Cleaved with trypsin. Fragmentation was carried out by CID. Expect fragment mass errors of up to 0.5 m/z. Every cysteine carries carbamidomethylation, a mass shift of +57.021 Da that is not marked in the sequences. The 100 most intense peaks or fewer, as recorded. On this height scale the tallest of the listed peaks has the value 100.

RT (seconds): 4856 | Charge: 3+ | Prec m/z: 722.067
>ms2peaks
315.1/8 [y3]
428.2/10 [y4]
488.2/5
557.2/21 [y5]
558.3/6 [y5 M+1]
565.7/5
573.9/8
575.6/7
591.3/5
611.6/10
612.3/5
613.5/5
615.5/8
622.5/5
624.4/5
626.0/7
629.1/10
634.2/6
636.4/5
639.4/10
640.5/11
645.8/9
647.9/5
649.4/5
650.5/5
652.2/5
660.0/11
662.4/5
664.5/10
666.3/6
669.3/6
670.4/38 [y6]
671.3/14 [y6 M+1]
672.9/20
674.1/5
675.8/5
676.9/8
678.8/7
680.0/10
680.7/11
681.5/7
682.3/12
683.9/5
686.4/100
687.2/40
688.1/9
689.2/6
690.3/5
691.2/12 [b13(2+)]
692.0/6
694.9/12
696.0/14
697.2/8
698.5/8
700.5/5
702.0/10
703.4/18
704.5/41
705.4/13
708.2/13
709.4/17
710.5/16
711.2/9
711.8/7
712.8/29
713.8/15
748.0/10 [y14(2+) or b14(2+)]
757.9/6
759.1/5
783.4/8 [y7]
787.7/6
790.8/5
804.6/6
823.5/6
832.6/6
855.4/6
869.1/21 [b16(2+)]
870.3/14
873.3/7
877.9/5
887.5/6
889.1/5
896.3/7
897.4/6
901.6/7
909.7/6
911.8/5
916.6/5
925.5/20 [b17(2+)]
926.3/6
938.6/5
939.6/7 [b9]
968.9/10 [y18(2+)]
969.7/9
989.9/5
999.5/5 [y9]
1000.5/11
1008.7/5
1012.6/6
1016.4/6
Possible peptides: {"LNNAEKPGDLLESLLELPAK": "99%"}
Molecular formula: C96H162N24O32 | Monoisotopic mass: 2163.1787 Da | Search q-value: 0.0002 | Order not fixed by the main ion series: L1-N2, N3-D9, E12-S13, P18-K20